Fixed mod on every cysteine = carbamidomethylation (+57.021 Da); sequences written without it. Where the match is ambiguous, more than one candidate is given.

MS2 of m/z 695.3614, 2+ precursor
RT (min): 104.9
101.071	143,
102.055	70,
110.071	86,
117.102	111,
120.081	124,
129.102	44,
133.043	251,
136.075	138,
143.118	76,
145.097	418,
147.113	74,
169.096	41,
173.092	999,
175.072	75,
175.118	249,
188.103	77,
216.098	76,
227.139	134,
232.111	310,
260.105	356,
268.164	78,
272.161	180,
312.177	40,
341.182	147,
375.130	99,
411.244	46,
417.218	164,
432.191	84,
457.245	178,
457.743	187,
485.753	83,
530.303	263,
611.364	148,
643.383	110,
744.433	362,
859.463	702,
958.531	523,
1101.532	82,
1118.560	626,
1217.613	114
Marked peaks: b2 at 173.092 | y7 at 859.463 | y9 at 1118.560 | y8 at 958.531 | a2 at 145.097 | y6 at 744.433 | int VC at 260.105 | int VC-CO at 232.111 | y4 at 530.303 | Imm-C(cam) at 133.043 | y1 at 175.118 | b3 at 272.161 | y3 at 417.218 | Imm-Q at 101.071 | y10 at 1217.613 | y5 at 643.383 | int CVD at 375.130 | b4 at 432.191 | y9-NH3 at 1101.532
Assignment: TAVCVDTILNQR
Estimated probability: 99%
Next best: n/a
PTMs: only the fixed ones; Theoretical neutral mass: 1388.7082 Da; Share of listed intensity explained: 75%; Backbone bonds with an ion: 9 of 11

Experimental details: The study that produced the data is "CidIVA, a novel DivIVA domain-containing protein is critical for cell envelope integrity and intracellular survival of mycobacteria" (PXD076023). Sample details: organism: Mycobacterium smegmatis; material: cell lysate immunoprecipitate; treatment: anti-FLAG pull-down; time: 12 h growth. Digestion: trypsin. The instrument in this experiment was orbitrap; ions were fragmented by HCD.